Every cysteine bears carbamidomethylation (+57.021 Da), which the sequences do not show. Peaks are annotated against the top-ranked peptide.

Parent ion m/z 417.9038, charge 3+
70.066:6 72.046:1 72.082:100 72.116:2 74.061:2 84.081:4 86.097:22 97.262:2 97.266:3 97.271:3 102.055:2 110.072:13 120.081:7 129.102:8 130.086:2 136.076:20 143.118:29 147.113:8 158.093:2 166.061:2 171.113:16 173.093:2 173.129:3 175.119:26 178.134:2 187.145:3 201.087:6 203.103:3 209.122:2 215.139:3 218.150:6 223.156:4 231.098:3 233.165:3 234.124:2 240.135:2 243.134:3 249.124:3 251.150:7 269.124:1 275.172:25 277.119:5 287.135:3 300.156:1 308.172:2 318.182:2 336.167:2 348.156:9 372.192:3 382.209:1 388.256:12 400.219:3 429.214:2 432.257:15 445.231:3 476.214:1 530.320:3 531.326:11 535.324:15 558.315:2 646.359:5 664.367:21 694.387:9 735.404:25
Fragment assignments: 175.119 is y_1 +R, 432.257 is y_4 +GSI, 531.326 is y_5 +V, 694.387 is y_6 +Y, 251.150 is b_2 +LH, 558.315 is b_5 +LGH, 158.093 is y_1-NH3, 223.156 is a_2, 530.320 is a_5, 143.118 is internal-LG-CO, 171.113 is internal-LG, 308.172 is internal-HLG, 445.231 is internal-HLGH, 72.082 is V immonium, 86.097 is L/I immonium, 110.072 is H immonium, 136.076 is Y immonium
Suggested sequence: LHLGHYVGSIR (prob. 0.99)
Formula: C57H90N18O14; Error: +0.9 ppm; Bond coverage: 5 of 10; Measured neutral mass: 1250.690 Da; Order not shown by the fragments: L1-H2, L3-H5, G8-I10

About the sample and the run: Enzyme: trypsin. What were the spectra measured on? Q Exactive.